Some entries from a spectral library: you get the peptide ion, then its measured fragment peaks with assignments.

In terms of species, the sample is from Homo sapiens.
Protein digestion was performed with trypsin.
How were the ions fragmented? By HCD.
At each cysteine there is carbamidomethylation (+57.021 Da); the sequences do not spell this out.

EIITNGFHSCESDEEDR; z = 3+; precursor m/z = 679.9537
mz: 173.489 rel_int: 67
mz: 173.508 rel_int: 43
mz: 175.119 rel_int: 145 label: y1
mz: 176.020 rel_int: 35
mz: 178.054 rel_int: 82
mz: 187.144 rel_int: 56
mz: 197.129 rel_int: 155
mz: 205.036 rel_int: 41
mz: 210.024 rel_int: 33
mz: 215.140 rel_int: 748 label: a2
mz: 225.124 rel_int: 81 label: b2-H2O
mz: 243.135 rel_int: 274 label: b2
mz: 290.147 rel_int: 71 label: y2
mz: 310.214 rel_int: 39
mz: 319.282 rel_int: 33
mz: 338.208 rel_int: 64 label: b3-H2O
mz: 359.049 rel_int: 126
mz: 361.045 rel_int: 81
mz: 419.192 rel_int: 49 label: y3
mz: 430.760 rel_int: 163
mz: 439.256 rel_int: 64 label: b4-H2O
mz: 469.061 rel_int: 34
mz: 538.347 rel_int: 35
mz: 547.656 rel_int: 42
mz: 548.232 rel_int: 130 label: y4
mz: 623.730 rel_int: 33
mz: 632.234 rel_int: 220 label: y10++
mz: 643.334 rel_int: 31
mz: 663.261 rel_int: 47 label: y5
mz: 668.611 rel_int: 34
mz: 705.766 rel_int: 58 label: y11++
mz: 729.393 rel_int: 36
mz: 734.278 rel_int: 259 label: y12++
mz: 750.296 rel_int: 99 label: y6
mz: 751.290 rel_int: 50
mz: 763.462 rel_int: 118
mz: 782.787 rel_int: 143 label: y13-NH3++
mz: 791.300 rel_int: 184 label: y13++
mz: 791.794 rel_int: 531
mz: 796.774 rel_int: 32
mz: 824.306 rel_int: 33
mz: 824.797 rel_int: 35
mz: 826.747 rel_int: 65
mz: 827.783 rel_int: 45
mz: 832.817 rel_int: 55 label: y14-H2O++
mz: 833.313 rel_int: 193 label: y14-NH3++
mz: 836.791 rel_int: 33
mz: 837.287 rel_int: 60
mz: 838.804 rel_int: 53
mz: 840.418 rel_int: 60
mz: 841.822 rel_int: 363 label: y14++
mz: 842.318 rel_int: 1000
mz: 847.310 rel_int: 46
mz: 860.509 rel_int: 85
mz: 879.326 rel_int: 45 label: y7
mz: 880.340 rel_int: 55
mz: 881.363 rel_int: 33
mz: 886.796 rel_int: 36
mz: 889.855 rel_int: 108 label: y15-NH3++
mz: 898.365 rel_int: 261 label: y15++
mz: 898.862 rel_int: 559 label: y15++ isotope
mz: 1039.363 rel_int: 124 label: y8
mz: 1126.396 rel_int: 369 label: y9
mz: 1263.447 rel_int: 105 label: y10
Estimated confidence: 0.99

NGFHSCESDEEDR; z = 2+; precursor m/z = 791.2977
mz: 143.844 rel_int: 16
mz: 172.072 rel_int: 72 label: b2
mz: 173.502 rel_int: 141
mz: 175.119 rel_int: 147 label: y1
mz: 196.962 rel_int: 20
mz: 204.088 rel_int: 23
mz: 225.100 rel_int: 29 label: int. HS
mz: 285.136 rel_int: 40 label: int. FH
mz: 290.148 rel_int: 114 label: y2
mz: 319.141 rel_int: 111 label: b3
mz: 319.216 rel_int: 31
mz: 319.270 rel_int: 51
mz: 349.137 rel_int: 25
mz: 411.178 rel_int: 32
mz: 419.194 rel_int: 38 label: y3
mz: 428.206 rel_int: 81 label: a4
mz: 439.174 rel_int: 45 label: b4-NH3
mz: 456.201 rel_int: 224 label: b4
mz: 461.629 rel_int: 24
mz: 543.232 rel_int: 107 label: b5
mz: 548.232 rel_int: 164 label: y4
mz: 570.484 rel_int: 26
mz: 623.231 rel_int: 93 label: y10-H2O++
mz: 632.233 rel_int: 614 label: y10++
mz: 663.272 rel_int: 32
mz: 671.933 rel_int: 21
mz: 686.241 rel_int: 26 label: b6-NH3
mz: 703.277 rel_int: 30
mz: 705.768 rel_int: 134 label: y11++
mz: 716.761 rel_int: 24
mz: 725.278 rel_int: 37 label: y12-H2O++
mz: 734.277 rel_int: 127 label: y12++
mz: 750.293 rel_int: 84 label: y6
mz: 765.277 rel_int: 41
mz: 773.293 rel_int: 34
mz: 773.784 rel_int: 165
mz: 774.277 rel_int: 181
mz: 782.297 rel_int: 355 label: precursor-H2O++
mz: 782.789 rel_int: 1000 label: precursor-NH3++
mz: 832.314 rel_int: 61 label: b7
mz: 879.336 rel_int: 101 label: y7
mz: 886.769 rel_int: 35
mz: 1034.370 rel_int: 82 label: b9
mz: 1039.369 rel_int: 250 label: y8
mz: 1089.779 rel_int: 32
mz: 1108.387 rel_int: 38 label: y9-H2O
mz: 1126.397 rel_int: 750 label: y9
mz: 1263.456 rel_int: 272 label: y10
mz: 1292.460 rel_int: 51 label: b11
mz: 1390.451 rel_int: 31 label: b12-NH3
mz: 1407.465 rel_int: 58 label: b12
Estimated confidence: 0.99

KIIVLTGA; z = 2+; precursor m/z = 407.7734
mz: 90.055 rel_int: 415 label: y1
mz: 101.071 rel_int: 88
mz: 101.108 rel_int: 34 label: a1
mz: 120.081 rel_int: 28
mz: 129.066 rel_int: 58 label: y2-H2O
mz: 129.102 rel_int: 265
mz: 131.082 rel_int: 70 label: int. TG-CO
mz: 136.076 rel_int: 41
mz: 141.066 rel_int: 44 label: int. TG-H2O
mz: 147.077 rel_int: 1000 label: y2
mz: 159.077 rel_int: 316 label: int. TG
mz: 167.118 rel_int: 38
mz: 173.493 rel_int: 60
mz: 175.119 rel_int: 48
mz: 183.149 rel_int: 101
mz: 185.129 rel_int: 88
mz: 185.165 rel_int: 81 label: int. IV-CO
mz: 187.144 rel_int: 73 label: int. LT-CO
mz: 197.129 rel_int: 66 label: int. LT-H2O
mz: 197.165 rel_int: 286
mz: 199.181 rel_int: 28 label: int. II-CO
mz: 203.104 rel_int: 30
mz: 213.160 rel_int: 165 label: int. IV
mz: 214.192 rel_int: 84 label: a2
mz: 215.139 rel_int: 129 label: int. LT
mz: 224.176 rel_int: 36 label: b2-H2O
mz: 227.176 rel_int: 61 label: int. II
mz: 230.114 rel_int: 59 label: y3-H2O
mz: 242.186 rel_int: 64 label: b2
mz: 248.125 rel_int: 315 label: y3
mz: 290.146 rel_int: 55
mz: 296.197 rel_int: 28 label: int. VLT-H2O
mz: 314.208 rel_int: 58 label: int. VLT
mz: 315.240 rel_int: 62
mz: 325.734 rel_int: 101 label: b6-H2O++
mz: 326.242 rel_int: 124 label: int. IIV
mz: 327.276 rel_int: 126 label: a3
mz: 331.735 rel_int: 34
mz: 337.261 rel_int: 86 label: b3-H2O
mz: 338.246 rel_int: 39 label: b3-NH3
mz: 343.198 rel_int: 88 label: y4-H2O
mz: 353.219 rel_int: 36
mz: 355.271 rel_int: 172 label: b3
mz: 361.208 rel_int: 34 label: y4
mz: 371.230 rel_int: 31 label: int. VLTG
mz: 426.344 rel_int: 124 label: a4
mz: 427.291 rel_int: 39 label: int. IVLT
mz: 428.322 rel_int: 26
mz: 437.315 rel_int: 50 label: b4-NH3
mz: 438.310 rel_int: 50
mz: 442.267 rel_int: 44 label: y5-H2O
mz: 454.339 rel_int: 439 label: b4
mz: 456.319 rel_int: 47
mz: 468.355 rel_int: 37
mz: 527.391 rel_int: 32
mz: 537.376 rel_int: 61
mz: 539.429 rel_int: 109 label: a5
mz: 555.380 rel_int: 42
mz: 567.423 rel_int: 218 label: b5
mz: 569.400 rel_int: 34
mz: 640.474 rel_int: 26 label: a6
mz: 650.459 rel_int: 54 label: b6-H2O
mz: 668.467 rel_int: 68 label: b6
mz: 725.494 rel_int: 35 label: b7
Estimated confidence: 0.99